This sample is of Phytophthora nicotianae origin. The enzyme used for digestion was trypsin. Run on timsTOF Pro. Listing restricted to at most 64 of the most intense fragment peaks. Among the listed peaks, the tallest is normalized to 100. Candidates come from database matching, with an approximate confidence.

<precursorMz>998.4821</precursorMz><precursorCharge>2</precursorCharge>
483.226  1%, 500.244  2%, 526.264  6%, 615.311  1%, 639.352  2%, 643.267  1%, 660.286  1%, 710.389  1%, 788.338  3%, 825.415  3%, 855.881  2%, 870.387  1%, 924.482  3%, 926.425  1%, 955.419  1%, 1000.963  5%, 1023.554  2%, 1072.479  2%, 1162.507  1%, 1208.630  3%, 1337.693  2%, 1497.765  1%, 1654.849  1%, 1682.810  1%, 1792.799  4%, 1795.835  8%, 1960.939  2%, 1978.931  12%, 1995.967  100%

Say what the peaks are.
1995.967 → precursor
1795.835 → y16
526.264 → y4
825.415 → y7
788.338 → b7
924.482 → y8
1208.630 → y11
500.244 → b5
639.352 → y5
1023.554 → y9
1072.479 → b10
710.389 → y6
483.226 → b5-NH3
955.419 → b9-H2O
660.286 → b6

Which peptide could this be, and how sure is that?
TVNNAC[Carbamidomethyl]QGQVVDAISTYR
Confidence in the match: very high

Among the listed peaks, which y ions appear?
y4, y5, y6, y7, y8, y9, y11 and y16.

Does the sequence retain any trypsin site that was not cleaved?
Missed cleavages: none.

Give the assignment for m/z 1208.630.
m/z 1208.630: y11, the last 11 residues (GQVVDAISTYR), charge 1+.